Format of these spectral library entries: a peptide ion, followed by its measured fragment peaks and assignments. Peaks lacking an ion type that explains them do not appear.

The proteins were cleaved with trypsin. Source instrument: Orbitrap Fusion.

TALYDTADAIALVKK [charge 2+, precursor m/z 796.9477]
136.0754 : 3020 immonium Y
145.0972 : 3235 a2
147.1125 : 1904 y1
173.0919 : 7084 b2
185.1293 : 808 AL internal
213.1618 : 988 LV internal
249.1598 : 1916 LY-CO internal
275.2078 : 2065 y2
277.1539 : 1222 LY internal
286.1765 : 6987 b3
374.2772 : 1341 y3
392.1834 : 1578 LYD internal
449.2427 : 950 b4
487.3599 : 1442 y4
515.3223 : 1042 y10^2
558.3993 : 2359 y5
564.2677 : 1644 b5
645.3575 : 964 y12-H2O^2
654.3665 : 3466 y12^2
710.9058 : 5278 y13^2
742.5203 : 2337 y7
857.5446 : 4455 y8
928.5787 : 2964 y9
1029.6343 : 4443 y10
1126.6384 : 1155 y11-H2O
1144.6588 : 9999 y11
1307.7162 : 7333 y12
Chance of being right: 0.99

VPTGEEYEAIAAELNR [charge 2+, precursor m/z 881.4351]
175.1183 : 2916 y1
197.1267 : 1497 b2
402.2455 : 2121 y3
602.3249 : 2452 y5
613.2866 : 1704 b6
673.3640 : 6476 y6
758.3394 : 1483 b7-H2O
786.4485 : 3759 y7
823.3945 : 2274 y15-NH3^2
831.9007 : 9999 y15^2
857.4811 : 3253 y8
872.4341 : 4106 prec-H2O^2
986.5219 : 4837 y9
1149.5875 : 3131 y10
1278.6462 : 4016 y11
1464.7034 : 1960 y13
1565.7352 : 3472 y14
Chance of being right: 0.99

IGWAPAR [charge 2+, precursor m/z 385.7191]
86.0963 : 8075 immonium L/I
141.1018 : 147 AP-CO internal
143.1174 : 889 a2
159.0914 : 5224 immonium W
169.0968 : 330 AP internal
171.1124 : 1451 b2
175.1186 : 1827 y1
216.1127 : 350 GW-CO internal
229.1286 : 199 y2-NH3
230.1284 : 797 WA-CO internal
240.1339 : 152 APA internal
244.1075 : 1183 GW internal
246.1559 : 170 y2
258.1233 : 583 WA internal
292.1526 : 1980 y5-NH3^2
300.6660 : 250 y5^2
315.1449 : 240 GWA internal
325.1972 : 262 y3-H2O
326.1819 : 1918 y3-NH3
343.2084 : 6171 y3
357.1913 : 612 b3
396.2349 : 117 y4-H2O
397.2184 : 541 y4-NH3
414.2452 : 6269 y4
428.2283 : 409 b4
583.2994 : 110 y5-NH3
600.3232 : 3911 y5
640.3159 : 146 y6-NH3
657.3439 : 9999 y6
Chance of being right: 0.99

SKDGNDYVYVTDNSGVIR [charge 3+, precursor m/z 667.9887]
173.1286 : 352 VT-CO internal
175.1187 : 765 y1
201.1229 : 385 VT internal
216.1337 : 431 b2
217.0808 : 294 TD internal
235.1437 : 1393 YV-CO internal
263.1387 : 755 YV internal
288.2028 : 475 y2
387.2722 : 227 y3
431.2272 : 264 y8^2
444.2933 : 1473 y4
502.2313 : 265 b5
521.7262 : 240 b9^2
531.3254 : 1251 y5
599.2453 : 206 b6-H2O
617.2541 : 933 b6
621.7866 : 321 b11^2
628.3428 : 365 y6-NH3
645.3667 : 3078 y6
743.3694 : 521 y7-NH3
760.3945 : 3769 y7
763.2958 : 445 b7-NH3
780.3190 : 1819 b7
843.4306 : 622 y8-H2O
844.4170 : 1119 y8-NH3
861.4417 : 9999 y8
879.3840 : 4509 b8
942.4981 : 386 y9-H2O
960.5097 : 3039 y9
1024.4386 : 393 b9-H2O
1025.4282 : 434 b9-NH3
1042.4463 : 3335 b9
1105.5571 : 434 y10-H2O
1106.5480 : 446 y10-NH3
1113.5231 : 204 a10
1123.5714 : 2358 y10
1141.5154 : 1056 b10
Chance of being right: 0.99